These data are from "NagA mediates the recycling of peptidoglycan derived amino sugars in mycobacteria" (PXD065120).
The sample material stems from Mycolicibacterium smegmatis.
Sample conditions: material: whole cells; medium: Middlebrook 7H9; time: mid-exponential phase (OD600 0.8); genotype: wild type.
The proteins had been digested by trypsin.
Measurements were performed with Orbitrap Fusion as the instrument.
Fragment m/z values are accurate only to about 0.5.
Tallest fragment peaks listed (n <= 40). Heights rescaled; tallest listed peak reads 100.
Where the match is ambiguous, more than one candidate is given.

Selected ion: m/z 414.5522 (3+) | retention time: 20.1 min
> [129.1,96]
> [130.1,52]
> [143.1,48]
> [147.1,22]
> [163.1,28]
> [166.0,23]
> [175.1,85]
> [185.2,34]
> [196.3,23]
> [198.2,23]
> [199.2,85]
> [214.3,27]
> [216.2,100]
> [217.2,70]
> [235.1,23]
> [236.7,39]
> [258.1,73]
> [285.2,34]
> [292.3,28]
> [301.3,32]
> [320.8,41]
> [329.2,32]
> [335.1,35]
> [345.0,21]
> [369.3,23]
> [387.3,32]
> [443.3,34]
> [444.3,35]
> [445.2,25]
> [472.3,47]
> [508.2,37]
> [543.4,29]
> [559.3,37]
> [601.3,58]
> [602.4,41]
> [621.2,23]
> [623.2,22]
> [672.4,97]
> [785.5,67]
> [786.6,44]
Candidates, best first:
1. KSQILAEHC[Carbamidomethyl]R (high, 99%)
Mods: carbamidomethylation on C9 | Chemical formula: C51H88N18O16S | Intensity explained: 36% | Cleavages seen: 7 of 9 | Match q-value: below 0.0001 | Observed mass: 1240.635 Da | Residues the ladder does not order: K1-S2, Q3-I4
Explained peaks: 175.1 -> y1; 198.2 -> b2-H2O; 216.2 -> b2; 236.7 -> y3++; 301.3 -> y4++; 335.1 -> y2; 472.3 -> y3; 601.3 -> y4; 672.4 -> y5; 785.5 -> y6; 786.6 -> y6 isotope